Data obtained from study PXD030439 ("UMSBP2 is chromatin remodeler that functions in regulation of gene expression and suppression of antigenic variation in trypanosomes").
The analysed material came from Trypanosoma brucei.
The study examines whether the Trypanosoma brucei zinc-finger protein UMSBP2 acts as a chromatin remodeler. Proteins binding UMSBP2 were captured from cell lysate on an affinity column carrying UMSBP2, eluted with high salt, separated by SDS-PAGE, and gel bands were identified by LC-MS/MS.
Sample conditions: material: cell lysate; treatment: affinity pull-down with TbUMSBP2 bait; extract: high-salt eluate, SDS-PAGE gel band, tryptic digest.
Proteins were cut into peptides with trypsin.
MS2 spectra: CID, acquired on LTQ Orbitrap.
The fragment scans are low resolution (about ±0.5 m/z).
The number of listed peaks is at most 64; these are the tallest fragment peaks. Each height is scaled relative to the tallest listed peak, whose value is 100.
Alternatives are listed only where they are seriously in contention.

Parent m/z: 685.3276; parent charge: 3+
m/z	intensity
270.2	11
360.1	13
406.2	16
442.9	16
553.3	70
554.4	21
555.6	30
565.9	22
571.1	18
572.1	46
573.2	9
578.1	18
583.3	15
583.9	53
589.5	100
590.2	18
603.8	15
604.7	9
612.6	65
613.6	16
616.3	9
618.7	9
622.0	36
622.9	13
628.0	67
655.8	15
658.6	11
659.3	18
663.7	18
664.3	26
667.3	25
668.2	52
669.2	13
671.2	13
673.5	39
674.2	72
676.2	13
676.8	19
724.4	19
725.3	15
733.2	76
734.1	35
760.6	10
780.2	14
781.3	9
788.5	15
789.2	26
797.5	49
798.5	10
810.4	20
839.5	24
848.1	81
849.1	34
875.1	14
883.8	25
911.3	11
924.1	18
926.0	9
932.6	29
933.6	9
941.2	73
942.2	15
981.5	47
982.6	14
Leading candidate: [Acetyl]-MDATELKNKGNQEFSSGR, 0.99
Chemical formula: C84H136N26O32S; Calculated monoisotopic mass: 2052.9535 Da; Intensity explained: 48%; Protein's organism: Trypanosoma brucei; Measured neutral mass: 2052.961 Da
Identified fragments: y(4) 406.2; y(5) 553.3; y(7) 810.4; y(9) 981.5; y(10)^2 555.6; y(11)^2 612.6; y(13)^2 733.2; y(14)^2 797.5; y(15)^2 848.1; y(16)^2 883.8; y(16)^3 589.5; y(17)^2 941.2; y(17)^3 628.0; b(3) 360.1; b(5) 590.2; y(6)-18 664.3; b(10)^2 or y(15)^3 565.9; y(5) isotope 554.4; y(9) isotope 982.6